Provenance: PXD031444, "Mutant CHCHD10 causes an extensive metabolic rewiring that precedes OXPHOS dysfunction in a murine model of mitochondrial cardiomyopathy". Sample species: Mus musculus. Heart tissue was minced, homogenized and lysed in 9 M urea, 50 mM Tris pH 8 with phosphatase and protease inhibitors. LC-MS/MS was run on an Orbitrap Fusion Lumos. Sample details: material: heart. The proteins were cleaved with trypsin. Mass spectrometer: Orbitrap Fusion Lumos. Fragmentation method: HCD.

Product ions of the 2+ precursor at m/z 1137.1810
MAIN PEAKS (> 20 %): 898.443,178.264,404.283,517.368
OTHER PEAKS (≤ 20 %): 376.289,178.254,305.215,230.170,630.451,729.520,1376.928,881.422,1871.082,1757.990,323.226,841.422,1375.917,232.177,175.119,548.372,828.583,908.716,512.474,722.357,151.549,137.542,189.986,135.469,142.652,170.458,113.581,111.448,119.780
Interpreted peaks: 175.119 -> y1, 841.422 -> y7, 898.443 -> y8, 404.283 -> b1, 517.368 -> b2, 630.451 -> b3, 729.520 -> b4, 828.583 -> b5, 1375.917 -> b7, 881.422 -> y8-NH3, 376.289 -> a1, 305.215 -> whole tag
Best candidate: [TMTpro]-VIIVVK[TMTpro]DGPGFYTTR [high, 99%]
Modified residues: a TMTpro tag on the N-terminus and a TMTpro tag on K6 | Intensity explained: 59% | Backbone bonds with an ion: 8 of 14 | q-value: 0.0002 | Protein match: Trifunctional enzyme subunit alpha, mitochondrial (Hadha, Q8BMS1) | Position in protein: 535-549 | Species: Mus musculus | Observed mass: 2272.347 Da | Order taken from the database: K6-D7, P9-T14